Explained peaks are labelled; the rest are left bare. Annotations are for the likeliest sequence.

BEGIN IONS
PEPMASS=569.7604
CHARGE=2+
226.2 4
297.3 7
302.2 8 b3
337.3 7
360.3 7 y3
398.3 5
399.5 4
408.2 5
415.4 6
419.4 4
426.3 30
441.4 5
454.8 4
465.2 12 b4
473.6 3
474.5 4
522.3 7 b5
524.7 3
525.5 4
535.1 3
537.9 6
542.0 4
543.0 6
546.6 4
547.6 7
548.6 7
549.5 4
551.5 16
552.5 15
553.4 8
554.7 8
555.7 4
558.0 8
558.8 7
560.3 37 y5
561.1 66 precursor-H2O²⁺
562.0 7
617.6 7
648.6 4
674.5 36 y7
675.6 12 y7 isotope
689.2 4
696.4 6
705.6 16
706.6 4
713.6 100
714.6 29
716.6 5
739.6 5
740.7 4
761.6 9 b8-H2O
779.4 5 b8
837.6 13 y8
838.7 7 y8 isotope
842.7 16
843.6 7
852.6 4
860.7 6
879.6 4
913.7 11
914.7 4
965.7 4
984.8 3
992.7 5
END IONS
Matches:
* DDAYGGSIANR 0.99
Formula: C46H71N15O19
Calculated mass: 1137.5051 Da
Bonds covered: 5 of 10
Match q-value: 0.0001
Protein: NADH:flavin oxidoreductase/NADH oxidase N-terminal domain-containing protein (SELMODRAFT_111662, D8S919)
Measured neutral mass: 1137.506 Da
Residues the ladder does not order: D1-A3, S7-I8, A9-R11

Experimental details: This sample is of Selaginella moellendorffii origin. Experimental condition: run type: fraction series; material: green tissue; extract: native protein extract, size exclusion chromatography; fraction: SEC fraction 26. Protease used: trypsin. Instrument for these spectra: Orbitrap Fusion Lumos. The fragment scans are low resolution (about ±0.5 m/z).